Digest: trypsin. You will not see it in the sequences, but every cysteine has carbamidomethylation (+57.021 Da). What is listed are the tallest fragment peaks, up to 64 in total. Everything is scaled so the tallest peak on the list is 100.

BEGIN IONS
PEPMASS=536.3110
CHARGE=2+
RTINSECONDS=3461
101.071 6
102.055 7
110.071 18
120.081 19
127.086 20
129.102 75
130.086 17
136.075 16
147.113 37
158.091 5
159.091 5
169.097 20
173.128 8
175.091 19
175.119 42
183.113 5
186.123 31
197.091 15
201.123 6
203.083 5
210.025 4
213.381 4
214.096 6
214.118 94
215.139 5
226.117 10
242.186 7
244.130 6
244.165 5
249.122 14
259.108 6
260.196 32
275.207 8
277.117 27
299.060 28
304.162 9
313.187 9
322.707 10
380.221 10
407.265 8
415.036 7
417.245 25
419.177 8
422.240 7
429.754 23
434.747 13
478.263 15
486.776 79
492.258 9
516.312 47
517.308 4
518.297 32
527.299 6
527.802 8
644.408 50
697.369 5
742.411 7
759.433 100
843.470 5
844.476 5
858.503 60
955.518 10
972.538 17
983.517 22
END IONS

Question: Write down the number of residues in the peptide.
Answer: It contains 9 residues.

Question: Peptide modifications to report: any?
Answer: No modifications to list.

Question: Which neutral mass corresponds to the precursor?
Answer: Evaluating 2 × (m/z − 1.00728) gives 1070.607 Da.

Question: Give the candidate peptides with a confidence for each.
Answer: VNVDKVLER (almost certain)

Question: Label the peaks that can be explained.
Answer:
| m/z | ion |
|---|---|
| 102.055 | imm(E) |
| 158.091 | y1-17 |
| 175.119 | y1 |
| 186.123 | a2 |
| 197.091 | b2-17 |
| 214.118 | b2 |
| 244.130 | int(DK) |
| 304.162 | y2 |
| 313.187 | b3 |
| 322.707 | y5^2 |
| 380.221 | y6^2 |
| 417.245 | y3 |
| 429.754 | y7^2 |
| 478.263 | y8-17^2 |
| 486.776 | y8^2 |
| 516.312 | y4 |
| 527.802 | parent-17^2 |
| 644.408 | y5 |
| 742.411 | y6-17 |
| 759.433 | y6 |
| 858.503 | y7 |
| 955.518 | y8-17 |
| 972.538 | y8 |